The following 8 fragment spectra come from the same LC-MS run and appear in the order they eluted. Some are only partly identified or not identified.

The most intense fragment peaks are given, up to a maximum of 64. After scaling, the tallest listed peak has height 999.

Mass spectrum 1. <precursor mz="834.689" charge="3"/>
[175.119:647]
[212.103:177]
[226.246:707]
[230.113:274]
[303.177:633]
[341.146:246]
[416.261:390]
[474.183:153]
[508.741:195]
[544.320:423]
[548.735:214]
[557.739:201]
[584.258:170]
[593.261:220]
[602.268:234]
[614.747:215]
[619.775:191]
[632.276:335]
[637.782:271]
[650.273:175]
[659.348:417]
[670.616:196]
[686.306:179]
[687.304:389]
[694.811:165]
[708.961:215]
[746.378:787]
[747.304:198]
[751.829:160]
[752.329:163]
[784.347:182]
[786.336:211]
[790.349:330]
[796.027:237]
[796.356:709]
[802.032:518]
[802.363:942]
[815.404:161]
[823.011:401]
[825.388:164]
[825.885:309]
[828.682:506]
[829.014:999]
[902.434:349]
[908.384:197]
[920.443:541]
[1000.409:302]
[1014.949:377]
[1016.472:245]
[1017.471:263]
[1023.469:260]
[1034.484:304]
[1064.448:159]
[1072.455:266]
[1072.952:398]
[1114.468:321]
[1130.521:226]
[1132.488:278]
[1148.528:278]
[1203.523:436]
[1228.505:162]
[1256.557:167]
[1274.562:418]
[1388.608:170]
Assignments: 175.119 y1 +R, 303.177 y2 +Q, 416.261 y3 +I, 544.320 y4 +Q, 659.348 y5 +D, 746.378 y6 +S, 1000.409 y8 +S(ph)S, 1114.468 y9 +N, 557.739 y9^2+, 1228.505 y10 +N, 614.747 y10^2+, 650.273 y11^2+ +A, 908.384 y17^2+, 1014.949 y19^2+ +GR, 1072.455 y20^2+ +N(deam), 230.113 b3 +AGT, 474.183 b5 +EN(deam), 687.304 b7 +GR, 784.347 b8 +P, 1132.488 b12, 1203.523 b13 +A, 602.268 b13^2+, 1274.562 b14 +A, 637.782 b14^2+, 1388.608 b15 +N, 694.811 b15^2+, 751.829 b16^2+ +N, 815.404 y7-H2O, 902.434 y8-H3PO4, 1016.472 y9-H3PO4, 508.741 y9-H3PO4^2+, 548.735 y9-H2O^2+, 1130.521 y10-H3PO4, 1023.469 y20-H3PO4^2+, 212.103 b3-H2O, 341.146 b4-H2O, 593.261 b13-H2O^2+, 1256.557 b14-H2O, 786.336 b17-H3PO4^2+, 802.032 p-H3PO4^3+, 828.682 p-H2O^3+, 829.014 p-NH3^3+, 752.329 b16^2+ 13C, 802.363 p-H3PO4^3+ 13C, 1017.471 y9-H3PO4 13C, 1072.952 y20^2+ 13C
Best hit: AGTEN(deam)GRPSSSSAANNS(ph)SSDQIQR - highly likely, 90%
Calculated monoisotopic mass: 2501.0416 Da

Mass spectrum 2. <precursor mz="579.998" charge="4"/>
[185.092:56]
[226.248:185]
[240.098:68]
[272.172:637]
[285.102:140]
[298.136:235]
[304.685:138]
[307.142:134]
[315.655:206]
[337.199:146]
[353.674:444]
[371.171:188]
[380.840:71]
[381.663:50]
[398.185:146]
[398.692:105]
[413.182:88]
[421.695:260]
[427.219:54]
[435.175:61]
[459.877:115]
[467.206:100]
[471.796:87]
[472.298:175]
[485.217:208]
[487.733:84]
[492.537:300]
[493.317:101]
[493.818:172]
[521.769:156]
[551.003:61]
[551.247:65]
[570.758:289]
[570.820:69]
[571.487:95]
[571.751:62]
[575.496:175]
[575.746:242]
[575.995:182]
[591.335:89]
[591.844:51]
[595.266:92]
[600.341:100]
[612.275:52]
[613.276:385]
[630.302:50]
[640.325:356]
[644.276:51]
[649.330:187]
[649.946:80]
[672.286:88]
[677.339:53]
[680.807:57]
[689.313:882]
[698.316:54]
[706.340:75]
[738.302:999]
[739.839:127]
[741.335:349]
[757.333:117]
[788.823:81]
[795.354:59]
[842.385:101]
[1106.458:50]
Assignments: 272.172 y2 +PR, 706.340 y5 +PRT(ph), 353.674 y5^2+, 570.758 y8^2+ +PRT(ph), 380.840 y8^3+, 738.302 y11^2+ +PGT(ph), 492.537 y11^3+, 788.823 y12^2+ +T, 285.102 b2 +HM(ox), 398.185 b3 +L, 485.217 b4 +S, 613.276 b5 +Q, 307.142 b5^2+, 741.335 b6 +Q, 371.171 b6^2+, 842.385 b7 +T, 421.695 b7^2+, 435.175 y3-H2O, 689.313 y5-NH3, 304.685 y5-H3PO4^2+, 521.769 y8-H3PO4^2+, 612.275 y9-H3PO4^2+, 739.839 y12-H3PO4^2+, 467.206 b4-H2O, 595.266 b5-H2O, 298.136 b5-H2O^2+, 677.339 b6-CH4SO, 413.182 b7-NH3^2+, 757.333 b13-H3PO4^2+, 575.496 p-H2O^4+, 575.746 p-NH3^4+, 575.995 p-NH3^4+ 13C
Best hit: HM(ox)LSQQTPGT(ph)PRT(ph)PRT(ph)PR - almost certain, 99%
Calculated monoisotopic mass: 2315.9637 Da

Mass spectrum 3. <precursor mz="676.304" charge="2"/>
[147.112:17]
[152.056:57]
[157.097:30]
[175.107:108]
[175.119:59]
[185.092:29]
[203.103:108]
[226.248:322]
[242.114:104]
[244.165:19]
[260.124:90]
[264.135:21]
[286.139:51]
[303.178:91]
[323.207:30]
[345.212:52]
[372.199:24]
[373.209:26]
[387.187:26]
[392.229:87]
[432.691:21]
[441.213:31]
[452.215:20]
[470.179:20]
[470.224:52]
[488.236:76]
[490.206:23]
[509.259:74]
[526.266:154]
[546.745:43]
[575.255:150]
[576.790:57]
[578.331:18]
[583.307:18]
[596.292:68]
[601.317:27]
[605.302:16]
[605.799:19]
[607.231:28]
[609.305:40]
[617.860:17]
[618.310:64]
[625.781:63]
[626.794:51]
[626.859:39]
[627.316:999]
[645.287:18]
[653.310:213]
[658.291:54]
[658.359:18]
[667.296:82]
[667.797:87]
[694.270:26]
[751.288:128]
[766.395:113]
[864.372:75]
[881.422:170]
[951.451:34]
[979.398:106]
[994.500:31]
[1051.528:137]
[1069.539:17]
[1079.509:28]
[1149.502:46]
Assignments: 175.119 y1 +R, 303.178 y2 +Q, 470.179 y3 +S(ph), 607.231 y4 +H, 694.270 y5 +S, 751.288 y6 +G, 864.372 y7 +L, 432.691 y7^2+, 979.398 y8 +D, 490.206 y8^2+, 546.745 y9^2+ +L, 1149.502 y10 +G, 575.255 y10^2+, 625.781 y11^2+ +T, 203.103 b2 +TT, 260.124 b3 +G, 373.209 b4 +L, 488.236 b5 +D, 601.317 b6 +L, 372.199 y3-H3PO4, 509.259 y4-H3PO4, 596.292 y5-H3PO4, 653.310 y6-H3PO4, 766.395 y7-H3PO4, 881.422 y8-H3PO4, 441.213 y8-H3PO4^2+, 994.500 y9-H3PO4, 1051.528 y10-H3PO4, 526.266 y10-H3PO4^2+, 576.790 y11-H3PO4^2+, 185.092 b2-H2O, 242.114 b3-H2O, 470.224 b5-H2O, 583.307 b6-H2O, 951.451 b10-H3PO4, 1079.509 b11-H3PO4, 175.107 a2, 345.212 a4, 627.316 p-H3PO4^2+, 667.296 p-H2O^2+, 667.797 p-NH3^2+, 286.139 internal GLD, 387.187 internal TGLD
Best hit: TTGLDLGSHS(ph)QR - almost certain, 99%
Calculated monoisotopic mass: 1350.5929 Da | Peptide ends: one end was not made by the enzyme

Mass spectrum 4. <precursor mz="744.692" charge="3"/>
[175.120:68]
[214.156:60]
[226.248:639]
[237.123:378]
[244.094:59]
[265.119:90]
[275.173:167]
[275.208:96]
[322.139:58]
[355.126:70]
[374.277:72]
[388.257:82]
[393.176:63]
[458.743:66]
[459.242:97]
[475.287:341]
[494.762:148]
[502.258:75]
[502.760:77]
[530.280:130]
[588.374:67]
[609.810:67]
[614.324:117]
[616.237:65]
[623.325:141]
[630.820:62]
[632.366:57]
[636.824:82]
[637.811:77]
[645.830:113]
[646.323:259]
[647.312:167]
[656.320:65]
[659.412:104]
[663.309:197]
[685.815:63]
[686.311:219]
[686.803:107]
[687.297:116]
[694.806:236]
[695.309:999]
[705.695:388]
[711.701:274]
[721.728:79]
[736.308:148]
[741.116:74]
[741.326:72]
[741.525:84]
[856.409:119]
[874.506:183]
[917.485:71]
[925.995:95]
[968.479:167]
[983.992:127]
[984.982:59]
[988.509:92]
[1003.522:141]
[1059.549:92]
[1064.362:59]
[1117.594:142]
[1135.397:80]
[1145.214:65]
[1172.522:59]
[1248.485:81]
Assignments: 275.208 y2 +KK, 374.277 y3 +V, 632.366 y5 +EE, 1172.522 y10, 686.311 y13^2+ +GAA, 983.992 y19^2+, 656.320 y19^3+, 265.119 b2 +TY, 322.139 b3 +G, 393.176 b4 +A, 917.485 b9, 459.242 b9^2+, 988.509 b10 +A, 494.762 b10^2+, 1059.549 b11 +A, 530.280 b11^2+, 458.743 y8-H3PO4^2+, 1003.522 y9-H3PO4, 502.258 y9-H3PO4^2+, 237.123 a2, 711.701 p-H3PO4^3+, 502.760 y9-H3PO4^2+ 13C
Best hit: TYGAKPIEGAAASS(ph)SQEEVKK picked at isotope +1 - about even, 50%; TYGAKPIEGAAASSS(ph)QEEVKK picked at isotope +1 - about even, 40%; TYGAKPIEGAAAS(ph)SSQEEVKK picked at isotope +1 - less likely, 5%

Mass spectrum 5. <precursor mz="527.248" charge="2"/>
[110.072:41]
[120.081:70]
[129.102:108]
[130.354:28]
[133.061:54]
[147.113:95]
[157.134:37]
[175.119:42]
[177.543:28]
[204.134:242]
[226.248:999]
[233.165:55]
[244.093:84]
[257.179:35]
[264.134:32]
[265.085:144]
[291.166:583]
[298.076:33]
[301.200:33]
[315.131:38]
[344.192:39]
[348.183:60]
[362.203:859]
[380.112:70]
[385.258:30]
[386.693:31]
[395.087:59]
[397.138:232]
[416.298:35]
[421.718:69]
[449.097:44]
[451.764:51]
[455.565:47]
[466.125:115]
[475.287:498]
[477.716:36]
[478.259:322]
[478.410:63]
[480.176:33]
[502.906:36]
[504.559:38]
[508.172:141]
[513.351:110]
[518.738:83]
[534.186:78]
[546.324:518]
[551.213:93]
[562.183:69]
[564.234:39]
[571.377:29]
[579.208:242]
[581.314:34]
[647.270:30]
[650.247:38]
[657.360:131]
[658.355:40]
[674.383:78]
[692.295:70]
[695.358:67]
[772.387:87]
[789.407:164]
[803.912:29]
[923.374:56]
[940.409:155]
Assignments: 147.113 y1 +K, 204.134 y2 +G, 291.166 y3 +S, 362.203 y4 +A, 475.287 y5 +L, 546.324 y6 +A, 674.383 y7 +Q, 789.407 y8 +D, 940.409 y9 +C(triox), 265.085 b2 +LC(triox), 380.112 b3 +D, 508.172 b4 +Q, 579.208 b5 +A, 692.295 b6 +L, 129.102 y1-H2O, 344.192 y4-H2O, 657.360 y7-NH3, 772.387 y8-NH3, 386.693 y8-NH3^2+, 923.374 y9-NH3, 562.183 b5-NH3, 480.176 a4, 551.213 a5, 518.738 p-NH3^2+, 244.093 internal DQ, 315.131 internal DQA, 395.087 internal C(triox)DQ, 466.125 internal C(triox)DQA
Best hit: LC(triox)DQALASGK - highly likely, 90%
Calculated monoisotopic mass: 1052.4808 Da

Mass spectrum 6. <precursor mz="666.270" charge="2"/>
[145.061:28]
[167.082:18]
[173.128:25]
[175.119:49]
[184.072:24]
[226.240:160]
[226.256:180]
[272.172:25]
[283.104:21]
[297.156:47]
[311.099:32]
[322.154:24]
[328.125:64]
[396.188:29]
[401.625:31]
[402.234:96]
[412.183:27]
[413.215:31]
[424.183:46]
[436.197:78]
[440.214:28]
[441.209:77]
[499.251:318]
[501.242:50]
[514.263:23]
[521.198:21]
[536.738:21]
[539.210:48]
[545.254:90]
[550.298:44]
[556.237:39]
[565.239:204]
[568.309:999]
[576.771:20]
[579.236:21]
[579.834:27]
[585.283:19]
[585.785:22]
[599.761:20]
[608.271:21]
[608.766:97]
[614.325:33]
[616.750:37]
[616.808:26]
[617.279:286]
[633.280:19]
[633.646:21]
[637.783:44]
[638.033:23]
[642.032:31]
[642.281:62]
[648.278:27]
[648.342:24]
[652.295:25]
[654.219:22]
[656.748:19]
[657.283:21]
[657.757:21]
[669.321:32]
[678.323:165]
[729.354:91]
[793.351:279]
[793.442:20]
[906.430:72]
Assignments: 175.119 y1 +R, 322.154 y2 +M(ox), 436.197 y3 +N, 565.239 y4 +E, 678.323 y5 +I, 793.351 y6 +D, 906.430 y7 +L, 145.061 b2 +SG, 654.219 b6, 501.242 y4-CH4SO, 614.325 y5-CH4SO, 729.354 y6-CH4SO, 545.254 y9-H3PO4^2+, 328.125 b4-H3PO4, 441.209 b5-H3PO4, 556.237 b6-H3PO4, 669.321 b7-H3PO4, 617.279 p-H3PO4^2+, 657.757 p-NH3^2+
Best hit: SGS(ph)NLDIENM(ox)R - almost certain, 98%
Calculated monoisotopic mass: 1330.5224 Da

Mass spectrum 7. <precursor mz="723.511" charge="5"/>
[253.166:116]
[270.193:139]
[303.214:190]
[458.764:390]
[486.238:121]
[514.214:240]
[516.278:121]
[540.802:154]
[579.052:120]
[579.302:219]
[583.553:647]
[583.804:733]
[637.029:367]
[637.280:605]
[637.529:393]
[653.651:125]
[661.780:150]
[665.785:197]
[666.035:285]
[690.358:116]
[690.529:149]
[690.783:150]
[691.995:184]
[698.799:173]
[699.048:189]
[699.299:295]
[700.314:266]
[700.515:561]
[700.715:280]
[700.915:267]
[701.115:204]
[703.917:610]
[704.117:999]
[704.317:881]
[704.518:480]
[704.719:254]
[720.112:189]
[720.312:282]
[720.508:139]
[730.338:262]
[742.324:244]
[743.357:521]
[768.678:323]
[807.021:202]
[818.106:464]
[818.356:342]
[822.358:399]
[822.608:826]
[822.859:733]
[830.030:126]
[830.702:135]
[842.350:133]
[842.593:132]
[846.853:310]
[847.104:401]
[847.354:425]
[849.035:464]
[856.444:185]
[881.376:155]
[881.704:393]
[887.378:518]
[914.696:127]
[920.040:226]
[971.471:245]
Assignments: 303.214 y2 +KR, 458.764 y8^2+, 516.278 y9^2+ +N(deam), 653.651 y17^3+, 691.995 y18^3+ +D, 730.338 y19^3+ +D, 768.678 y20^3+ +D, 807.021 y21^3+ +D, 920.040 y24^3+ +DGS(ph), 743.357 b7, 856.444 b8 +L, 971.471 b9 +D, 486.238 b9^2+, 703.917 p-H3PO4^5+, 720.112 p-NH3^5+, 514.214 internal PSVDD, 704.117 p-H3PO4^5+ 13C, 704.317 p-H3PO4^5+ 13C2, 704.518 p-H3PO4^5+ 13C3, 720.312 p-NH3^5+ 13C, 720.508 p-NH3^5+ 13C2
Best hit: TKPSVDDLDGS(ph)DDDDEEERPDATN(deam)GKAEVEKR - about even, 55%

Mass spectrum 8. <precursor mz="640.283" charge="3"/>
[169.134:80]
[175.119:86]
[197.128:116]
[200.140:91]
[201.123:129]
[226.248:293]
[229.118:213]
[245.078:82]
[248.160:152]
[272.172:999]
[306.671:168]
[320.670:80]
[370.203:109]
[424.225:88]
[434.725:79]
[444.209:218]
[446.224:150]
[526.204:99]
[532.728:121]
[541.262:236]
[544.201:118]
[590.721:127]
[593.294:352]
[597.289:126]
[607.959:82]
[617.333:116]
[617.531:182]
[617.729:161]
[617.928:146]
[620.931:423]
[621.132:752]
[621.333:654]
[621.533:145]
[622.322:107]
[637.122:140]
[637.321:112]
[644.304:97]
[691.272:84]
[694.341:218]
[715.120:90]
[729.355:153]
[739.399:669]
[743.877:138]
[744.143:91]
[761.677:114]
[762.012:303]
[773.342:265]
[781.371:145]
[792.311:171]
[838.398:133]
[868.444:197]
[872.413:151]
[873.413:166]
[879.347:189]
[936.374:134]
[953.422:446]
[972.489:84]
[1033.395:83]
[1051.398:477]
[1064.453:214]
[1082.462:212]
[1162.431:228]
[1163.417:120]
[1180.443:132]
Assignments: 248.160 y2 +TK, 544.201 y4 +S(ph)E, 691.272 y5 +F, 792.311 y6 +T, 879.347 y7 +S, 936.374 y8 +G, 1051.398 y9 +N(deam), 526.204 y9^2+, 1180.443 y10 +E, 590.721 y10^2+, 200.140 b2 +AK, 444.209 b4 +DE, 541.262 b5 +P, 320.670 b6^2+ +V, 739.399 b7 +V, 370.203 b7^2+, 868.444 b8 +E, 434.725 b8^2+, 446.224 y4-H3PO4, 593.294 y5-H3PO4, 694.341 y6-H3PO4, 781.371 y7-H3PO4, 838.398 y8-H3PO4, 953.422 y9-H3PO4, 1033.395 y9-H2O, 1082.462 y10-H3PO4, 1162.431 y10-H2O, 1163.417 y10-NH3, 622.322 b6-H2O, 169.134 internal PV-CO, 197.128 internal PV, 201.123 internal VE-CO, 229.118 internal VE, 245.078 internal DE, 597.289 internal PVVEN(deam)G
Best hit: AKDEPVVEN(deam)GSTFS(ph)ETK - highly likely, 90%
Calculated monoisotopic mass: 1917.8245 Da

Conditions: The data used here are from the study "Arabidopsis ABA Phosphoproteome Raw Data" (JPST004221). Species of origin: Arabidopsis thaliana. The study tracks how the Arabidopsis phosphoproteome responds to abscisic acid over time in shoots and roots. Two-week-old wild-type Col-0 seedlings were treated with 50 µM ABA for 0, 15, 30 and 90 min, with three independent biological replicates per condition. Sample details: strain: Col-0; genotype: wild type; material: root; treatment: abscisic acid (ABA); dose: 50 µM; time: 0 min; extract: phosphopeptide enrichment (HAMMOC). Digested with trypsin. Data were collected with HCD fragmentation on Q Exactive.